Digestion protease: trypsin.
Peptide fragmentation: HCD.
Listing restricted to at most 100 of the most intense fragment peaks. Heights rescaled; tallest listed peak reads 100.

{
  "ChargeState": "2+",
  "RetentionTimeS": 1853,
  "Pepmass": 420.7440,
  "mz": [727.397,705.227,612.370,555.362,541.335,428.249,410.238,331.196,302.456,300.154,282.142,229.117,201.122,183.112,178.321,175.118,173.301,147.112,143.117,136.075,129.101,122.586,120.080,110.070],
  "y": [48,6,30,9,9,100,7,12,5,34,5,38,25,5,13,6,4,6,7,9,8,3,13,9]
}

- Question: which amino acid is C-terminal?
  Lysine (K).

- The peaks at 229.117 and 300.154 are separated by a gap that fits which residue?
  The gap is 71.037, which matches alanine (A), residue mass 71.037.

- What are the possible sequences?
  - IDALPPSK (very high, 99%)

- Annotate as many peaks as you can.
  y1-H2O+ at 129.101, y1+ at 147.112, a2+ at 201.122, b2+ at 229.117, b3-H2O+ at 282.142, b3+ at 300.154, y3+ at 331.196, y4-H2O+ at 410.238, y4+ at 428.249, y5+ at 541.335, y6+ at 612.370, y7+ at 727.397